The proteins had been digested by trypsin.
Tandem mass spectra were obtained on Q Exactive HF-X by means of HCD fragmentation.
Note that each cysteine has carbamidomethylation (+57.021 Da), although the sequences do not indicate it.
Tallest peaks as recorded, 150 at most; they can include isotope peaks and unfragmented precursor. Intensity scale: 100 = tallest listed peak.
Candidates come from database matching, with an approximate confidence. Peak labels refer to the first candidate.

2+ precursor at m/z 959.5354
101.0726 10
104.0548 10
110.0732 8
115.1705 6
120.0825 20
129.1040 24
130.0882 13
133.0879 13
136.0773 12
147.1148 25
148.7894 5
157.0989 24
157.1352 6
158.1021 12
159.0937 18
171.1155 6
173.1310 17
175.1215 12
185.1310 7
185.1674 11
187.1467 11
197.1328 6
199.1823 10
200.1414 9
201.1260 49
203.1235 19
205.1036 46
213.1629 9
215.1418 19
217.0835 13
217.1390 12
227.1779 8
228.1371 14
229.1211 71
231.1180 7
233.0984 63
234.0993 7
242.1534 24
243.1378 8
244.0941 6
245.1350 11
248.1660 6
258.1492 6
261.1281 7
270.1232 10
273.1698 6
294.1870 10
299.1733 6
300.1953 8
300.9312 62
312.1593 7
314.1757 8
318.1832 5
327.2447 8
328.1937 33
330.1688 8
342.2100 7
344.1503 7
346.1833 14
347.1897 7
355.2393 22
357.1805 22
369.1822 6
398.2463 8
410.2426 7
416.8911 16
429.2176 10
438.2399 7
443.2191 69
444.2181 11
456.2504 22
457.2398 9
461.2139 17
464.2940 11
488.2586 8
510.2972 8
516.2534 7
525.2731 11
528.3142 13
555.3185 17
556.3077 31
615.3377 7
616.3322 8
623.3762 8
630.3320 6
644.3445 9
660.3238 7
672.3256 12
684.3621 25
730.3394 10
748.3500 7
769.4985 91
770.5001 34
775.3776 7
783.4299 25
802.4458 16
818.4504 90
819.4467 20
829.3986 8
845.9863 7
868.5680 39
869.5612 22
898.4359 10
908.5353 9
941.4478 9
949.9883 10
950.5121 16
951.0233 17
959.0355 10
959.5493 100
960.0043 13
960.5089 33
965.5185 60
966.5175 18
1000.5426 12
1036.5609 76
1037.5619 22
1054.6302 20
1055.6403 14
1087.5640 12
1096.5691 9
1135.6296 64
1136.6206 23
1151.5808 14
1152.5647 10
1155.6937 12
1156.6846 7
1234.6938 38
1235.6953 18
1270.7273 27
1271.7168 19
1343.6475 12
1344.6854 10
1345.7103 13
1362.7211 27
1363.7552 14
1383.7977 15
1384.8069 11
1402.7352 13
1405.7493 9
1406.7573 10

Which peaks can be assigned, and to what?
* 101.0726 = immonium Q
* 120.0825 = immonium F
* 129.1040 = y1-H2O
* 130.0882 = y1-NH3
* 147.1148 = y1
* 201.1260 = a2
* 229.1211 = b2
* 294.1870 = y2
* 300.1953 = a3
* 318.1832 = internal VAF
* 328.1937 = b3
* 357.1805 = internal DIQ
* 398.2463 = internal QVVA
* 443.2191 = b4
* 444.2181 = b4 M+1
* 456.2504 = internal VDIQ
* 464.2940 = y4
* 525.2731 = internal PQEGI
* 556.3077 = b5
* 684.3621 = b6
* 783.4299 = b7
* 818.4504 = y7
* 819.4467 = y7 M+1
* 950.5121 = precursor-H2O^2+
* 965.5185 = y8
* 966.5175 = y8 M+1
* 1036.5609 = y9
* 1037.5619 = y9 M+1
* 1135.6296 = y10
* 1234.6938 = y11
* 1235.6953 = y11 M+1
* 1345.7103 = y12-NH3

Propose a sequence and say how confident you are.
DLVDIQVVAFPQEGIFK
ID confidence: confident, 99%
Other contenders: n/a

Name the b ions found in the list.
b2, b3, b4, b5, b6 and b7.

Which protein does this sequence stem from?
Amidohydrolase family protein (RAK27_17035, A0AAW9K3I4, Carnobacterium maltaromaticum), residues 140 to 156.

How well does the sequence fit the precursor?
That is an error of +16.4 ppm, since the calculated m/z is 959.5197.

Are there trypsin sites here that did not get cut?
Zero.